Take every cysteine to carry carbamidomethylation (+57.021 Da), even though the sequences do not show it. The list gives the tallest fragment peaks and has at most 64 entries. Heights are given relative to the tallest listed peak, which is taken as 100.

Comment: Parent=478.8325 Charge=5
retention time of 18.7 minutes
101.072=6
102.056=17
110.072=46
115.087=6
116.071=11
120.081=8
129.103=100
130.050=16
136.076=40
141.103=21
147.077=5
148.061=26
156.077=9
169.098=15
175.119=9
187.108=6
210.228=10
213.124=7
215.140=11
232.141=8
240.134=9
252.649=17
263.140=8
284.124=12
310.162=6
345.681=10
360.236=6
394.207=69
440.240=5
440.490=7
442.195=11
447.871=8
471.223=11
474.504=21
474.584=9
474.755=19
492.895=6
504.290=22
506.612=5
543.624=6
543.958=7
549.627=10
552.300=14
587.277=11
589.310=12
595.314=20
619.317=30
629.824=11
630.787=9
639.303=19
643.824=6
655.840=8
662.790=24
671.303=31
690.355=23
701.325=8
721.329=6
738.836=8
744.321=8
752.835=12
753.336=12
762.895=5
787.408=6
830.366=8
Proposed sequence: KERHNREM(+15.99)EDYVPADGSKGR (fairly confident, 90%)
Precursor error: +2.8 ppm
Intensity explained: 49%
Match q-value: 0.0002
Precursor neutral mass: 2389.126 Da
Peaks accounted for: {"imm(E)": 102.06, "imm(H)": 110.07, "imm(Y)": 136.08, "int(PA-CO)": 141.10, "int(PA)": 169.10, "y(1)": 175.12, "y(2)": 232.14, "b(2)-H2O": 240.13, "y(5)²⁺": 252.65, "y(8)³⁺": 263.14, "int(PAD)": 284.12, "y(6)²⁺": 310.16, "y(7)²⁺": 345.68, "y(3)": 360.24, "y(8)²⁺": 394.21, "b(10)³⁺": 447.87, "y(5)": 504.29, "y(6)": 619.32, "b(10)-NH3²⁺": 662.79, "b(10)²⁺": 671.30, "y(7)": 690.36, "b(11)-NH3²⁺": 744.32, "b(11)²⁺": 752.84, "b(11)²⁺ 13C": 753.34, "y(8)": 787.41}

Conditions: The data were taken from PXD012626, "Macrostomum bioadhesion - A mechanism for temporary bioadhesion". organism=Macrostomum lignano. Sample details: strain: DV1; material: tail tissue; extract: deglycosylated. Digest: Lys-N. MS2 spectra: HCD, acquired on Q Exactive.